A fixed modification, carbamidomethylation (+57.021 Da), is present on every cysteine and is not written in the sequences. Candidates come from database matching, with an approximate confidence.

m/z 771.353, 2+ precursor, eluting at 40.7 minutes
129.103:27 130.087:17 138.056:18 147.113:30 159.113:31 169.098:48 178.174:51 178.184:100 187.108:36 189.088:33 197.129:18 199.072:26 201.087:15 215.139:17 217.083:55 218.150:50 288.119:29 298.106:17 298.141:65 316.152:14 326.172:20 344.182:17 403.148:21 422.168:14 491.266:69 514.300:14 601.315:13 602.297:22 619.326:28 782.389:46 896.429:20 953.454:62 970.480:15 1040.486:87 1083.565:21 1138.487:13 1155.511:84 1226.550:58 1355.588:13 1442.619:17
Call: VSEADSGNYQCIAK
Match probability: 99%
Theoretical neutral mass: 1540.6828 Da; Share of listed intensity explained: 76%; Measured neutral mass: 1540.691 Da
What each peak is: [(129.103, "y1-H2O"), (130.087, "y1-NH3"), (147.113, "y1"), (159.113, "a2"), (169.098, "b2-H2O"), (187.108, "b2"), (189.088, "int SE-CO"), (199.072, "int SE-H2O"), (201.087, "int EA"), (217.083, "int SE"), (218.150, "y2"), (288.119, "int SEA"), (298.141, "b3-H2O"), (316.152, "b3"), (403.148, "int SEAD"), (422.168, "int SGNY"), (491.266, "y4"), (602.297, "y5-NH3"), (619.326, "y5"), (782.389, "y6"), (896.429, "y7"), (953.454, "y8"), (1040.486, "y9"), (1138.487, "y10-NH3"), (1155.511, "y10"), (1226.550, "y11"), (1355.588, "y12"), (1442.619, "y13")]

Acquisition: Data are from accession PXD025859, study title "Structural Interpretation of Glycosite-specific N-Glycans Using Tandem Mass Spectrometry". Sample details: organism: Mus musculus; material: brain; treatment: fucosidase. Proteolytic enzyme: trypsin. MS instrument: Orbitrap Fusion Lumos | fragmentation: HCD.